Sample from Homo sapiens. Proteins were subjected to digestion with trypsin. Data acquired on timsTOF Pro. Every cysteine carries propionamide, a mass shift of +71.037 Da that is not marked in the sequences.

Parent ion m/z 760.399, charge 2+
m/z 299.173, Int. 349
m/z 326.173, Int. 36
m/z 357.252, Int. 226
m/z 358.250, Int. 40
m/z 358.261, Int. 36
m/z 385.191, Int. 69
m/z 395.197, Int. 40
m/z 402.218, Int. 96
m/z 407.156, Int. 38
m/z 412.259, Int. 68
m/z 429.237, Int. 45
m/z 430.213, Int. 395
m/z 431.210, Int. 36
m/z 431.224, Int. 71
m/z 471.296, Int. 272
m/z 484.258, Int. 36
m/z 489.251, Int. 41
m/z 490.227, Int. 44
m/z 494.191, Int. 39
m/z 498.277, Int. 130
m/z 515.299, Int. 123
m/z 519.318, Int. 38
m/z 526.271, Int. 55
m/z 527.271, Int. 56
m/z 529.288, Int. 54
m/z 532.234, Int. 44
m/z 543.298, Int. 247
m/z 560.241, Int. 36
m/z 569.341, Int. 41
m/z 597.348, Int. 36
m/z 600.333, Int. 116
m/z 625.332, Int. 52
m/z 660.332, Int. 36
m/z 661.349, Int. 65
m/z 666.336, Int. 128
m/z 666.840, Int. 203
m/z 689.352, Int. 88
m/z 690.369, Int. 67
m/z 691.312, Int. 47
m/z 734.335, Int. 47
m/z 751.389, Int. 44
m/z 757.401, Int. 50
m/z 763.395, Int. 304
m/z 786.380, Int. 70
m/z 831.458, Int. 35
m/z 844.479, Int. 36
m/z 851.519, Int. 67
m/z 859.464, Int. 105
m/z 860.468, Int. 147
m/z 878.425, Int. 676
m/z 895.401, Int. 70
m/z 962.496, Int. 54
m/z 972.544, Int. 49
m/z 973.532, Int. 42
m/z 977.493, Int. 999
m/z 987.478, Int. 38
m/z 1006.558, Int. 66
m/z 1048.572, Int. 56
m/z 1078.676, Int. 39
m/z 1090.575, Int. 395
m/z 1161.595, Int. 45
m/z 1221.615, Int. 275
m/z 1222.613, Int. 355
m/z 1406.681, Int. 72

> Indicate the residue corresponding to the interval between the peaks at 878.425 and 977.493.
Observed difference: 99.068. Matching residue: valine (V). Residue mass: 99.068.

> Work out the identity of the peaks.
| m/z | ion |
|---|---|
| 357.252 | y3 |
| 471.296 | y4 |
| 600.333 | y5 |
| 763.395 | y6 |
| 878.425 | y7 |
| 977.493 | y8 |
| 489.251 | y8(2+) |
| 1090.575 | y9 |
| 1221.615 | y10 |
| 1406.681 | y12 |
| 299.173 | b3 |
| 430.213 | b4 |
| 543.298 | b5 |
| 757.401 | b7 |
| 431.210 | y7-NH3(2+) |
| 666.336 | y11-H2O(2+) |
| 666.840 | y11-NH3(2+) |
| 526.271 | b5-NH3 |
| 625.332 | b6-NH3 |
| 402.218 | a4 |
| 515.299 | a5 |
| 751.389 | parent-H2O(2+) |
| 407.156 | int(YEN) |
| 1222.613 | y10 isotope |

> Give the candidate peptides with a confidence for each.
LGQMIVDYENPLK
Certainty: near certain, 99%

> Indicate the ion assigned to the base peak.
The signal at m/z 977.493 is annotated y8: the last 8 residues (VDYENPLK), charge 1+.

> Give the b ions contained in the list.
b3, b4, b5 and b7.